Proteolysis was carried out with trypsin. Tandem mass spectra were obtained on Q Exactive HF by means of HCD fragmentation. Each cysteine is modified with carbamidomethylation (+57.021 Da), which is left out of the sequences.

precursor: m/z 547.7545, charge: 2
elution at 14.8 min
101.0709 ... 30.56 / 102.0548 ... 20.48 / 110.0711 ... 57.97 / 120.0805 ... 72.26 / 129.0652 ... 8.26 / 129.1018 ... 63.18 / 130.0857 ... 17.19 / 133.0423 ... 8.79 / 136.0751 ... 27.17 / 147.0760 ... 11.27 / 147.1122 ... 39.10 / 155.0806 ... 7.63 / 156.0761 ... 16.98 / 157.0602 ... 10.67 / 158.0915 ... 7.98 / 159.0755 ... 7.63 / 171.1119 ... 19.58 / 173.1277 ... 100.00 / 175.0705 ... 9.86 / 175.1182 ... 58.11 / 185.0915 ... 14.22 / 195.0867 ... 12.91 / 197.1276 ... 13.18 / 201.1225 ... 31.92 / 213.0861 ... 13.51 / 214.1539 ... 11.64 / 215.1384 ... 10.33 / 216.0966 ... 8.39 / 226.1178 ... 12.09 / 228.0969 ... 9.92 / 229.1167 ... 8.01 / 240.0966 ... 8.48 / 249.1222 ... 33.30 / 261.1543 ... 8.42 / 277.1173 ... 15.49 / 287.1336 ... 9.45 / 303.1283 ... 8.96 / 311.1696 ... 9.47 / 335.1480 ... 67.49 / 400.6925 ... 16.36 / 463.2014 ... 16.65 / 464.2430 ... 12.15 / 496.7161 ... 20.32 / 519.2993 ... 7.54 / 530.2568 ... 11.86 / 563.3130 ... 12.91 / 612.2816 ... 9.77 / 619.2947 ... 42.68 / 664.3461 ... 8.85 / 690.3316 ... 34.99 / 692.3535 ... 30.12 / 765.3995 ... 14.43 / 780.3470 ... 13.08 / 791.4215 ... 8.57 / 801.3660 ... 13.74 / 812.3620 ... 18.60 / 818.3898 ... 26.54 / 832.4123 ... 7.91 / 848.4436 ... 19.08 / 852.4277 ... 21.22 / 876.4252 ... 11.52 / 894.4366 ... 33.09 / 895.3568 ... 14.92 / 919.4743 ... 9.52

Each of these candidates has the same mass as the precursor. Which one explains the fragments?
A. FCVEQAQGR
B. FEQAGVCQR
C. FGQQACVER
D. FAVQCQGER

Answer: B (FEQAGVCQR). Series b and y, matched ions: 1 for A, 6 for B, 1 for C and 1 for D.

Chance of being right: 0.99
Peak assignments: {"imm Q": 101.0709, "imm E": 102.0548, "imm F": 120.0805, "imm C(cam)": 133.0423, "y1-NH3": 158.0915, "y1": 175.1182, "a2": 249.1222, "b2": 277.1173, "y3": 463.2014, "y5": 619.2947, "y6": 690.3316, "y7-NH3": 801.3660, "y7": 818.3898}